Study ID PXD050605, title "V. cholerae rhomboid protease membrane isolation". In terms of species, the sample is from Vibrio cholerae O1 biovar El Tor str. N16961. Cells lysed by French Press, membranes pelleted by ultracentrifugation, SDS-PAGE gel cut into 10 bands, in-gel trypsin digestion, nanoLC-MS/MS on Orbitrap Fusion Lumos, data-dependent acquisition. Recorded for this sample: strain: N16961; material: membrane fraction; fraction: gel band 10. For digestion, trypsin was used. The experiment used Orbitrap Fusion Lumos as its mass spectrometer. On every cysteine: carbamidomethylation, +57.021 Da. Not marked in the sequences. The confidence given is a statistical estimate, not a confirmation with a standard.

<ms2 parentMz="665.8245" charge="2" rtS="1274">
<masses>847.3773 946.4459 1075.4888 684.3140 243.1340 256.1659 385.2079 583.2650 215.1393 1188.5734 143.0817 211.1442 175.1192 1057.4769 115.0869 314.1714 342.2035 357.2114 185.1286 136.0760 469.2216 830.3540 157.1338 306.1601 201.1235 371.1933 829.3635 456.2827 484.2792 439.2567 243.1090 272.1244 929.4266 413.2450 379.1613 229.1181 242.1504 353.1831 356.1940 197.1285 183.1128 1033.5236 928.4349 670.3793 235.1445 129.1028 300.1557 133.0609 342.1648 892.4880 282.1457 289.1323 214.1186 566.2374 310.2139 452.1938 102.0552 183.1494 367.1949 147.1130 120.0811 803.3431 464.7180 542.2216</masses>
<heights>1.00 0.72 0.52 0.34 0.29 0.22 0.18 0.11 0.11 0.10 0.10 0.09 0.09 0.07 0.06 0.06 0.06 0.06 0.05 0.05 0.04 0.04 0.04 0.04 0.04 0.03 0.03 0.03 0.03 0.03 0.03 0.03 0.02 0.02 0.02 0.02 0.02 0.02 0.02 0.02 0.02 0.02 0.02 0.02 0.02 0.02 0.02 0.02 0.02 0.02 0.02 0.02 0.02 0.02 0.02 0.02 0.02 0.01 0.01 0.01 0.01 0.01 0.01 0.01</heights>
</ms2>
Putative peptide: AALEVYTNYMR - very high
PTMs: none | Elemental formula: C59H91N15O18S | Precursor mass error: -3.2 ppm | Share of listed intensity explained: 89% | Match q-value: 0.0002 | Taxon: Vibrio cholerae | Precursor neutral mass: 1329.634 Da
Identified fragments: 175.1192: y_1+, 306.1601: y_2+, 469.2216: y_3+, 583.2650: y_4+, 684.3140: y_5+, 847.3773: y_6+, 946.4459: y_7+, 1075.4888: y_8+, 1188.5734: y_9+, 143.0817: b_2+, 256.1659: b_3+, 385.2079: b_4+, 484.2792: b_5+, 289.1323: y_2-NH3+, 452.1938: y_3-NH3+, 566.2374: y_4-NH3+, 829.3635: y_6-H2O+, 830.3540: y_6-NH3+, 928.4349: y_7-H2O+, 929.4266: y_7-NH3+, 464.7180: y_7-H2O++, 1057.4769: y_8-H2O+, 367.1949: b_4-H2O+, 115.0869: a_2+, 357.2114: a_4+, 456.2827: a_5+, 157.1338: int AL-CO, 185.1286: int AL, 201.1235: int EV-CO, 215.1393: int LE-CO, 229.1181: int EV, 243.1340: int LE, 314.1714: int ALE, 342.2035: int LEV, 379.1613: int YTN, 542.2216: int YTNY, 102.0552: imm E, 136.0760: imm Y